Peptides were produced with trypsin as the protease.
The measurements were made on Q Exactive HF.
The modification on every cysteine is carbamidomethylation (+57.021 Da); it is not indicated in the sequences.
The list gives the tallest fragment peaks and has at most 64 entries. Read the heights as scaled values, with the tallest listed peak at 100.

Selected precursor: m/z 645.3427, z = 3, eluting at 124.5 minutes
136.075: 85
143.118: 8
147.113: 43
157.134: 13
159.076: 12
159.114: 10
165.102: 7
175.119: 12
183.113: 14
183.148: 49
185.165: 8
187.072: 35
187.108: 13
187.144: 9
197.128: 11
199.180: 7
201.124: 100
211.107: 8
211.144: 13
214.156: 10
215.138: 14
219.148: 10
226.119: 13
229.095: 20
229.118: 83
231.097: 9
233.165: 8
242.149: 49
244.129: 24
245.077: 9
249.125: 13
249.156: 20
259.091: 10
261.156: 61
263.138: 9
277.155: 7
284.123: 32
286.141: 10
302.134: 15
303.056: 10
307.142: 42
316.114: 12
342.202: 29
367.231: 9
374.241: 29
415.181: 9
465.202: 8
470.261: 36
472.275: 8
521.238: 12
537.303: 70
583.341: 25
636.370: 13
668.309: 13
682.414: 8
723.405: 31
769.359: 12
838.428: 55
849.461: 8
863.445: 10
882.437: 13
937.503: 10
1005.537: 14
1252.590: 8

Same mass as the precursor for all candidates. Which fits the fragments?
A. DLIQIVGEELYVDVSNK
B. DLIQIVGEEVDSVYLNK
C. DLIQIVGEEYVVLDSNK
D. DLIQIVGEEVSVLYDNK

It's B: DLIQIVGEEVDSVYLNK. The number of matched b and y ions is 9 for A, 14 for B, 9 for C and 10 for D.

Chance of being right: 99%
Peak labels: 136.075 (immonium Y) | 147.113 (y1) | 159.076 (int(GE-CO)) | 159.114 (int(SV-CO)) | 187.072 (int(GE)) | 187.108 (int(SV)) | 201.124 (a2) | 211.107 (b2-H2O) | 214.156 (int(IQ-CO)) | 229.118 (b2) | 231.097 (int(EE-CO)) | 242.149 (int(IQ)) | 244.129 (y2-NH3) | 259.091 (int(EE)) | 261.156 (y2) | 263.138 (int(VY)) | 277.155 (int(YL)) | 284.123 (int(VDS-H2O)) | 286.141 (int(VGE)) | 302.134 (int(VDS)) | 316.114 (int(GEE)) | 342.202 (b3) | 374.241 (y3) | 415.181 (int(VGEE)) | 470.261 (b4) | 537.303 (y4) | 583.341 (b5) | 636.370 (y5) | 682.414 (b6) | 723.405 (y6) | 838.428 (y7) | 937.503 (y8) | 1252.590 (y11)